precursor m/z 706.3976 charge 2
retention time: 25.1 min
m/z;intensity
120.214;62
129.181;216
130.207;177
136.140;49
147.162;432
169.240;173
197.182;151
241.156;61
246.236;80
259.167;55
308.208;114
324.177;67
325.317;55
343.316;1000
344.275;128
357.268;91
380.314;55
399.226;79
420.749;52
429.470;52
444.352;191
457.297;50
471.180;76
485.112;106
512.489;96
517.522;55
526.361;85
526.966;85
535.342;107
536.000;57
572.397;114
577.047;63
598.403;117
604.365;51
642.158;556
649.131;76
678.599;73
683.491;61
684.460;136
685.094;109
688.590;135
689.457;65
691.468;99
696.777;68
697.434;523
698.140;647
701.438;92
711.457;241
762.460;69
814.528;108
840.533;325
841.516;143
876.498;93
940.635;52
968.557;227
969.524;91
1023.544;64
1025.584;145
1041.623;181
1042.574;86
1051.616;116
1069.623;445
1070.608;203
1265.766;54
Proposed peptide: EARQILEQTPVK
Assignment confidence: 0.60
Runners-up: something else (prob. 0.40)
Neutral mass: 1410.781 Da
Interpreted peaks: 399.23 -> y7-NH3^2+

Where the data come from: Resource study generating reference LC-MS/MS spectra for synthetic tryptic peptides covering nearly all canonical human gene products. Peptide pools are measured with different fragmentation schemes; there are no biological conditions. Conditions of this sample: run type: standard. Fragmentation: HCD. The peptides are synthetic standards.